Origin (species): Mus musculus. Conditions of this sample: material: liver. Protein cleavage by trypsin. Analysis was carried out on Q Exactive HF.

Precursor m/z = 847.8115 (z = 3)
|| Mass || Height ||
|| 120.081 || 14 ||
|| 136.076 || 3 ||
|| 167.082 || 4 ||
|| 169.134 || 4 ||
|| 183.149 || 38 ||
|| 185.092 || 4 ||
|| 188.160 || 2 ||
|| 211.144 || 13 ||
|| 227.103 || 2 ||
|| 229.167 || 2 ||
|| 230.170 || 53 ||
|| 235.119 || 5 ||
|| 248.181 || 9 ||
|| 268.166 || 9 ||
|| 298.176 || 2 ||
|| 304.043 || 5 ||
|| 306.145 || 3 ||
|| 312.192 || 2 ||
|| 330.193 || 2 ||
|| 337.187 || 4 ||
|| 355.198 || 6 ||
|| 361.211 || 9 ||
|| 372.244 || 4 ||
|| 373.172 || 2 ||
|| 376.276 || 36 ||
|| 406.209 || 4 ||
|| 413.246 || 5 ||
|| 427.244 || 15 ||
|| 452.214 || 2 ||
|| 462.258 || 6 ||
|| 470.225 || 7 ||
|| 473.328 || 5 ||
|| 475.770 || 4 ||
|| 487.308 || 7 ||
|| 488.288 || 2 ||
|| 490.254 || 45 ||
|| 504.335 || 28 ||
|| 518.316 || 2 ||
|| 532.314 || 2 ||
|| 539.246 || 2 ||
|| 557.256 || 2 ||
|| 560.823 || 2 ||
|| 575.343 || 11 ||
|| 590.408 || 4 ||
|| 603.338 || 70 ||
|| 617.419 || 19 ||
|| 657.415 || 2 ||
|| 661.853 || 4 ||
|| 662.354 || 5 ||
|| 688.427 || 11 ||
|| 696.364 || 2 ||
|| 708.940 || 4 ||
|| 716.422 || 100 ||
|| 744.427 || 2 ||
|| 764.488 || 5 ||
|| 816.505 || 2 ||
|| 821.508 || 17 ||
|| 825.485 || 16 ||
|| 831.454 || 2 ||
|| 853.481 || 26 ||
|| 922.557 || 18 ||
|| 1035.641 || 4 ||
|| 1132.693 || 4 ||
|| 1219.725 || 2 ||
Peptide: [TMT6plex]-MELLHPLGSDSPITGFLQK[TMT6plex] - confident
Modified residues: a TMT 6/10/11-plex tag on the N-terminus and a TMT 6/10/11-plex tag on K19 | Calculated monoisotopic mass: 2540.4078 Da | Precursor mass error: +1.9 ppm | Explained intensity: 89% | Cleavages seen: 17 of 18 | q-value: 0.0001 | Protein match: Methylmalonyl-CoA epimerase, mitochondrial (Mcee, Q9D1I5) | Position in protein: 98-116 | Residues the ladder does not order: S9-D10
Peaks accounted for: y1 (376.276); y2 (504.335); y3 (617.419); y4 (764.488); y5 (821.508); y6 (922.557); y7 (1035.641); y8 (1132.693); y9 (1219.725); b1 (361.211); b2 (490.254); b3 (603.338); b4 (716.422); b5 (853.481); b5²⁺ (427.244); b6²⁺ (475.770); b7²⁺ (532.314); b8²⁺ (560.823); b10²⁺ (661.853); y2-NH3 (487.308); b11-H2O²⁺ (696.364); a2 (462.258); a3 (575.343); a4 (688.427); a5 (825.485); SP-H2O internal (167.082); PL-CO internal (183.149); SP internal (185.092); PL internal (211.144); HP internal (235.119); PLG internal (268.166); SPI internal (298.176); TGF internal (306.145); PIT internal (312.192); PLGS internal (355.198); LGSD internal (373.172); PLGSD internal (470.225); PLGSDS internal (557.256); imm. F (120.081); whole tag (230.170); b10²⁺ isotope (662.354)